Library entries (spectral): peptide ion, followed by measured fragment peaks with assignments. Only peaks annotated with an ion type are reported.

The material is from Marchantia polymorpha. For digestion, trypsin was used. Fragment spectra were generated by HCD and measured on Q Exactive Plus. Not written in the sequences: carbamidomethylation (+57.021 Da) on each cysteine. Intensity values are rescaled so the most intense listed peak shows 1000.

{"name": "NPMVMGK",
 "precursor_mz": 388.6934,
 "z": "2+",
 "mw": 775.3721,
 "masses": [104.053, 129.102, 130.086, 147.113, 184.108, 186.124, 187.108, 195.077, 204.134, 212.103, 288.138, 326.117, 328.170, 331.671, 335.174, 434.242, 565.284, 662.336],
 "heights": [154, 1000, 371, 885, 93, 117, 113, 117, 489, 84, 69, 74, 97, 614, 434, 432, 282, 107],
 "label": ["immonium M", "y1-H2O", "y1-NH3", "y1", "a2", "y2-H2O", "y2-NH3", "b2-NH3", "y2", "b2", "int. VMG", "b3-NH3", "int. PMV", "y6(2+)", "y3", "y4", "y5", "y6"]}
Conf.: 99%

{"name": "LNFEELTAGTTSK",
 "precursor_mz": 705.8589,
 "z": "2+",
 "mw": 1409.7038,
 "masses": [120.081, 129.102, 147.113, 200.139, 211.107, 228.134, 234.123, 234.145, 249.123, 262.118, 277.118, 335.192, 375.203, 406.160, 436.239, 487.216, 493.262, 564.299, 616.263, 665.346, 778.429, 889.465, 907.471, 1018.504, 1036.514, 1183.582],
 "heights": [885, 434, 142, 158, 255, 1000, 115, 99, 175, 112, 205, 121, 169, 120, 82, 68, 298, 308, 78, 540, 406, 116, 547, 96, 455, 460],
 "label": ["immonium F", "y1-H2O", "y1", "a2", "b2-NH3", "b2", "int. NF-CO", "y2", "int. FE-CO", "int. NF", "int. FE", "y3", "b3", "int. FEE", "y4", "b4-NH3", "y5", "y6", "b5-NH3", "y7", "y8", "y9-H2O", "y9", "y10-H2O", "y10", "y11"]}
Conf.: 99%

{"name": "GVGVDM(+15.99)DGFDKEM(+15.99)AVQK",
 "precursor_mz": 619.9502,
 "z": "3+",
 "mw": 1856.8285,
 "masses": [102.055, 120.081, 129.102, 130.086, 147.112, 157.097, 171.113, 214.118, 228.133, 257.160, 258.144, 263.069, 272.124, 275.170, 374.240, 556.278, 584.784, 642.297, 683.820, 715.813, 741.330, 773.329, 819.371, 851.374],
 "heights": [28, 44, 1000, 48, 114, 240, 28, 97, 46, 43, 69, 39, 40, 88, 35, 61, 55, 59, 44, 62, 106, 157, 248, 234],
 "label": ["immonium E", "immonium F", "a2", "y1-NH3", "y1", "b2", "int. AV", "b3", "int. VQ", "y2-H2O", "y2-NH3", "int. DM(+15.99)", "int. GVD", "y2", "y3", "y9(2+)", "y10(2+)", "y11(2+)", "y12-CH4SO(2+)", "y12(2+)", "y13-CH4SO(2+)", "y13(2+)", "y15-CH4SO(2+)", "y15(2+)"]}
Conf.: 99%

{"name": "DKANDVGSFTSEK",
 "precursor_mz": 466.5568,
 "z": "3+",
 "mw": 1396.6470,
 "masses": [102.055, 120.081, 129.102, 130.086, 147.113, 217.082, 226.119, 244.129, 258.144, 272.622, 276.156, 297.153, 301.114, 363.187, 369.176, 412.183, 429.207, 464.234, 526.225, 527.209, 544.236, 611.304, 641.813, 642.311, 698.335, 737.344, 755.355],
 "heights": [75, 373, 523, 265, 478, 60, 136, 136, 68, 81, 61, 83, 68, 226, 52, 53, 68, 289, 81, 95, 1000, 217, 54, 71, 118, 177, 686],
 "label": ["immonium E", "immonium F", "y1-H2O", "y1-NH3", "y1", "int. SE", "b2-H2O", "b2", "y2-H2O", "b5(2+)", "y2", "b3-H2O", "int. AND", "y3", "y7-H2O(2+)", "b4-NH3", "b4", "y4", "b5-H2O", "b5-NH3", "b5", "y5", "y12(2+)", "y12(2+) M+1", "y6", "y7-H2O", "y7"]}
Conf.: 99%

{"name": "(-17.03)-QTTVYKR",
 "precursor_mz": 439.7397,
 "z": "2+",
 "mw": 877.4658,
 "masses": [101.071, 112.087, 136.076, 158.092, 173.128, 175.119, 185.092, 195.076, 201.123, 283.175, 286.187, 292.165, 296.123, 303.213, 314.136, 333.700, 384.222, 385.209, 395.190, 413.203, 430.737, 449.251, 466.277, 565.346, 666.397],
 "heights": [206, 57, 283, 49, 300, 547, 93, 45, 147, 126, 44, 60, 139, 285, 71, 166, 38, 145, 66, 70, 126, 52, 1000, 254, 113],
 "label": ["immonium Q", "immonium R-NH3", "immonium Y", "y1-NH3", "int. TV-CO", "y1", "a2", "b2-H2O", "int. TV", "y4(2+)", "y2-NH3", "int. YK", "b3-H2O", "y2", "b3", "y5(2+)", "y6(2+)", "a4", "b4-H2O", "b4", "p-H2O(2+)", "y3-NH3", "y3", "y4", "y5"]}
Conf.: 99%

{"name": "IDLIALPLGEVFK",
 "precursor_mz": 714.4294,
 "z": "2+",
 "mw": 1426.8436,
 "masses": [120.080, 129.101, 147.112, 157.133, 185.127, 199.179, 201.122, 211.142, 227.174, 229.117, 268.165, 294.178, 298.211, 300.153, 314.205, 324.190, 342.200, 393.247, 395.225, 397.206, 411.293, 413.237, 427.288, 455.284, 496.273, 498.326, 508.310, 526.320, 579.311, 611.410, 639.401, 643.342, 692.394, 771.434, 789.445, 884.518, 902.528, 973.565, 1086.649, 1199.732, 1314.762],
 "heights": [17, 20, 27, 14, 55, 104, 69, 33, 87, 299, 21, 39, 117, 69, 61, 18, 591, 55, 58, 86, 20, 418, 70, 68, 95, 72, 22, 207, 76, 16, 23, 46, 31, 26, 1000, 15, 338, 627, 185, 46, 33],
 "label": ["immonium F", "y1-H2O", "y1", "int. IA-CO", "int. IA", "int. LI-CO", "a2", "int. LP", "int. LI", "b2", "int. PLG", "y2", "int. LIA", "int. LGE", "a3", "b3-H2O", "b3", "y3", "y7(2+)", "int. PLGE", "int. LIAL", "int. DLIA", "a4", "b4", "int. PLGEV", "a5", "b5-H2O", "b5", "y5", "a6", "b6", "int. PLGEVF", "y6", "y7-H2O", "y7", "y8-H2O", "y8", "y9", "y10", "y11", "y12"]}
Conf.: 99%